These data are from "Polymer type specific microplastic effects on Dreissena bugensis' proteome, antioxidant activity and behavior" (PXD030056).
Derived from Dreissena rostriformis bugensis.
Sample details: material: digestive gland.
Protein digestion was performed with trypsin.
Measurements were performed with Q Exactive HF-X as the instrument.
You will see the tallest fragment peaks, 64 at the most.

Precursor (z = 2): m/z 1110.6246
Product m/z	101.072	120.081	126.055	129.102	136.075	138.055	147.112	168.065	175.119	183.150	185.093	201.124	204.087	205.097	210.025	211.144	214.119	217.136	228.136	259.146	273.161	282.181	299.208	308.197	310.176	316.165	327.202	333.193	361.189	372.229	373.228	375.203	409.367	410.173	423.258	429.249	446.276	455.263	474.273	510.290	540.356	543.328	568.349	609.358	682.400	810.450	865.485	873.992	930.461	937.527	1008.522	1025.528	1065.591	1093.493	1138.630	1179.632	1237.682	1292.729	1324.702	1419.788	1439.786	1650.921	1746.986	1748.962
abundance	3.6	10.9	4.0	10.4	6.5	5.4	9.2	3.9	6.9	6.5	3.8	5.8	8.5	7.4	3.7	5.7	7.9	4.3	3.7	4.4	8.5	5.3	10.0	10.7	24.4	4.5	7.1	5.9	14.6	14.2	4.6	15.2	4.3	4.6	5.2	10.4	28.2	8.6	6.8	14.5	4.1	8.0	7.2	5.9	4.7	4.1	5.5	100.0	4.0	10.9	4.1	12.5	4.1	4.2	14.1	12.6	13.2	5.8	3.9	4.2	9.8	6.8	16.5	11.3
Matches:
- FGVGLPPLFLNQGSALVSIYK (firm, 99%)
Modifications: none | Calculated monoisotopic mass: 2219.2354 Da | Precursor error: -0.4 ppm | Explained intensity: 68% | Bond coverage: 13 of 20 | Source protein: FAD-binding PCMH-type domain-containing protein (DPMN_056899, A0A9D4HU16) | Stretches of unproven order: F1-G2, V3-G4, P6-L8, G13-L16
Matched peaks: Imm-Q 101.072 | Imm-F 120.081 | y1-H2O 129.102 | Imm-Y 136.075 | y1 147.112 | internal-LP-CO 183.150 | internal-SI 201.124 | b2 205.097 | internal-LP 211.144 | internal-GVG 214.119 | internal-LN 228.136 | internal-LPP 308.197 | y2 310.176 | internal-GVGL 327.202 | a4 333.193 | b4 361.189 | internal-FLN 375.203 | y3 423.258 | a5 446.276 | internal-PPLF 455.263 | b5 474.273 | y4 510.290 | internal-PPLFL 568.349 | y5 609.358 | y16-NH3^2 865.485 | y16^2 873.992 | y9 937.527 | y10 1065.591 | b11-NH3 1138.630 | y11 1179.632 | y12 1292.729 | y13 1439.786 | y16 1746.986